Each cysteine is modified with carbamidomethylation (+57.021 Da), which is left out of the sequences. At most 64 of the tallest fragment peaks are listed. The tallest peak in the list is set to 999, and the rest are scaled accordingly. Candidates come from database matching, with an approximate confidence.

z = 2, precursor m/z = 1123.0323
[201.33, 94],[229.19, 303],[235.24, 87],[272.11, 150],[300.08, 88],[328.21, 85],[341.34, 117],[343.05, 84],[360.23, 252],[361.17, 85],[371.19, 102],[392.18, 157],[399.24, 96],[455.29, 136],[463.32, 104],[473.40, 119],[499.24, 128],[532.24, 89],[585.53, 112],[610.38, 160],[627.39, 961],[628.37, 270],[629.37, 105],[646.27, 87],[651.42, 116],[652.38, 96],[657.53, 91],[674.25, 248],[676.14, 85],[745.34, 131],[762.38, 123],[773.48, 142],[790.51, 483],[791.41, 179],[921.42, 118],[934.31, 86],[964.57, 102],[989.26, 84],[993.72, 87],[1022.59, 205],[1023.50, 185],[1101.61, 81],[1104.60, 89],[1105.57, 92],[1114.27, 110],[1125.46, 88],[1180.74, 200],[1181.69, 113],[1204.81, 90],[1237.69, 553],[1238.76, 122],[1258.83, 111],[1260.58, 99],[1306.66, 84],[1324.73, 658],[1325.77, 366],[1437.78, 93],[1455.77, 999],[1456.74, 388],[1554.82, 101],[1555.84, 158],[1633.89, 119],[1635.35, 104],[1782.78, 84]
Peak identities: 361.17: y3 +ADR | 628.37: y6 +PGI | 791.41: y7 +Y | 229.19: b2 +DL | 392.18: b3 +Y | 463.32: b4 +A | 790.51: b7 +NNV | 1104.60: b11 | 1306.66: b13 +TT | 272.11: y2-H2O | 610.38: y6-H2O | 921.42: y8-NH3 | 674.25: b6-NH3 | 762.38: a7 | 773.48: y7-H2O or b7-NH3 | 629.37: y6+i
ID: DLYANNVLSGGTTM(+15.99)YPGIADR selected as M+1 [less likely, 30%]
Precursor neutral mass: 2244.050 Da (M+1 peak)

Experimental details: Organism(s): Homo sapiens. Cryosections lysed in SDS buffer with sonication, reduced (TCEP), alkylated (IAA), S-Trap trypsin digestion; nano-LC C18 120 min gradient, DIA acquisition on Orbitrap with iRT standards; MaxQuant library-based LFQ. Sample details: material: skeletal muscle biopsy; clinical group: healthy (no neuromuscular disorder); extract: whole tissue protein lysate, tryptic digest. Digestion protease: trypsin. Acquired on Orbitrap Fusion Lumos with HCD. Fragments were measured at unit resolution, so match them within 0.5 m/z.